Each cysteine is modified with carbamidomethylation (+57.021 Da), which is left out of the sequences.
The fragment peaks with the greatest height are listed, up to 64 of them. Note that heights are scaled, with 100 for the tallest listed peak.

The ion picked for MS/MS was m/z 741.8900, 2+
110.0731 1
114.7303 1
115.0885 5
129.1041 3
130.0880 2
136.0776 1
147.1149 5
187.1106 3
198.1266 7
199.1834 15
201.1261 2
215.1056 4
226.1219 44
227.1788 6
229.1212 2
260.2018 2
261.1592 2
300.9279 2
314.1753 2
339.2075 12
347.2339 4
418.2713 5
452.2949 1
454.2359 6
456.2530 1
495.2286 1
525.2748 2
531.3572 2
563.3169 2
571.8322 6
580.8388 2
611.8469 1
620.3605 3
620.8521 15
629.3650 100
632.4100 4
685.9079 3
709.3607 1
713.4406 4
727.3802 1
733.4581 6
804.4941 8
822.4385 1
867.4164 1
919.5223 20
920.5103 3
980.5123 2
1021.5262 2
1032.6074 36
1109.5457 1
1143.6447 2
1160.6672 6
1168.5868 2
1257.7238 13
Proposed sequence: DIEHMLQLEINK (highly likely, 90%)
Calculated monoisotopic mass: 1481.7548 Da
Error: +7.2 ppm
Backbone bonds with an ion: 7 of 11
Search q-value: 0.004
Protein's organism: Brochothrix thermosphacta
Neutral mass: 1481.765 Da
Marked peaks: imm. H at 110.0731; y1-H2O at 129.1041; y1-NH3 at 130.0880; y1 at 147.1149; a2 at 201.1261; b2 at 229.1212; y2 at 261.1592; b4 at 495.2286; y9++ at 563.3169; b7 at 867.4164; b9 at 1109.5457
Probable co-eluting peptide: LLPQLDATTIASIK (2+, m/z 742.45): b2 at 227.1788; y2 at 260.2018; y3 at 347.2339; y4 at 418.2713; b4 at 452.2949; y5 at 531.3572; y6 at 632.4100; y7 at 733.4581; y8 at 804.4941; y9 at 919.5223; y10 at 1032.6074; y11 at 1160.6672; y12 at 1257.7238

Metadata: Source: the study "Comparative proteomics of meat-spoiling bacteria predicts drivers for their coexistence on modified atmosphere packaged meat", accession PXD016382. Experimental condition: material: bacterial cells; medium: meat simulation medium; time: exponential growth phase. Peptides were produced with trypsin as the protease. Fragmentation: HCD; instrument: Q Exactive HF-X.